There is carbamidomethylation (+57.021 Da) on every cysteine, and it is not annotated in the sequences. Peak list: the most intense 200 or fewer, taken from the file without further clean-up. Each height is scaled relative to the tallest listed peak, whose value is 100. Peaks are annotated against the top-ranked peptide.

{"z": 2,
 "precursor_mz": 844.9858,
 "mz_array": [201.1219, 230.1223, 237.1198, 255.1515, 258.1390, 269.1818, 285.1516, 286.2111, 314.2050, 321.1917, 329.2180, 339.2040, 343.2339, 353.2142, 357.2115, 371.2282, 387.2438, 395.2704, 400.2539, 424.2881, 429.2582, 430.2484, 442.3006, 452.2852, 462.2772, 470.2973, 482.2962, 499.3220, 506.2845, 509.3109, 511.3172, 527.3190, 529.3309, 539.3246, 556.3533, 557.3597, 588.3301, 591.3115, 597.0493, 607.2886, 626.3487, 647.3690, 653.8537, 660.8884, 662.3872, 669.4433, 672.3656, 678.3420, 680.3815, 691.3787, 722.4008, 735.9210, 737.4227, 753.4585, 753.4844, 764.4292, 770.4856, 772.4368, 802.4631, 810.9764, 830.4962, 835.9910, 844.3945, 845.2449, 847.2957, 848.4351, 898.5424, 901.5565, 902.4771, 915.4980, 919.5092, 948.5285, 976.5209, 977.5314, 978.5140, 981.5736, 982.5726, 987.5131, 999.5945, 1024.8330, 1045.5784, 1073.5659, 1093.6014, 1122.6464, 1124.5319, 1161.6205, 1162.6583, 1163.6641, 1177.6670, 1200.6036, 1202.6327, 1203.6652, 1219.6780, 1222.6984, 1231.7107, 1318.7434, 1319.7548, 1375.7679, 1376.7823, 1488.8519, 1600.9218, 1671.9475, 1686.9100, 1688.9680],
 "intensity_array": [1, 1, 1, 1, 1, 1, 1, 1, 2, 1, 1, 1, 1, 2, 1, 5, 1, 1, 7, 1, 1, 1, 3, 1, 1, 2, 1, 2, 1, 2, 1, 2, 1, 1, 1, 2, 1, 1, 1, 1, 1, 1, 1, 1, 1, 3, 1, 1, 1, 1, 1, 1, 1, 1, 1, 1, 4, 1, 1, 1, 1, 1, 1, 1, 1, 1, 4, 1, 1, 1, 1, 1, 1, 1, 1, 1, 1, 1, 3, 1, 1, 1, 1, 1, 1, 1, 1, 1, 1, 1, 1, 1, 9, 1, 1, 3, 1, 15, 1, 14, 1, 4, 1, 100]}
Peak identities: 201.1219 [b2], 286.2111 [a3], 314.2050 [b3], 339.2040 [int(LAPG)], 343.2339 [a4], 353.2142 [b4-H2O], 371.2282 [b4], 452.2852 [b5-H2O], 470.2973 [b5], 678.3420 [y6-NH3], 735.9210 [y15-H2O^2], 835.9910 [prec-H2O^2], 976.5209 [y9], 1202.6327 [y12-NH3], 1219.6780 [y12], 1318.7434 [y13], 1319.7548 [y13 M+1], 1375.7679 [y14], 1376.7823 [y14 M+1], 1488.8519 [y15], 1688.9680 [prec]
Likeliest peptide: SLLGVAATLAPGSRGYR
Confidence: fairly high, 90%
Elemental formula: C74H125N23O22
Calculated monoisotopic mass: 1687.9370 Da
Precursor mass error: +11.9 ppm
Explained intensity: 68%
Backbone bonds with an ion: 5 of 16
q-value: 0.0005
Taxon: Homo sapiens

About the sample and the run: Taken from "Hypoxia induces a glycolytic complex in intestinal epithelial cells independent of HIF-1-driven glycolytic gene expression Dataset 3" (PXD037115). The sample under study is from Homo sapiens. Conditions of this sample: strain: Caco-2; material: cells. The proteins had been digested by trypsin. Mass spectrometer: Q Exactive. Fragment peaks have been charge-reduced to 1+ wherever their charge could be determined.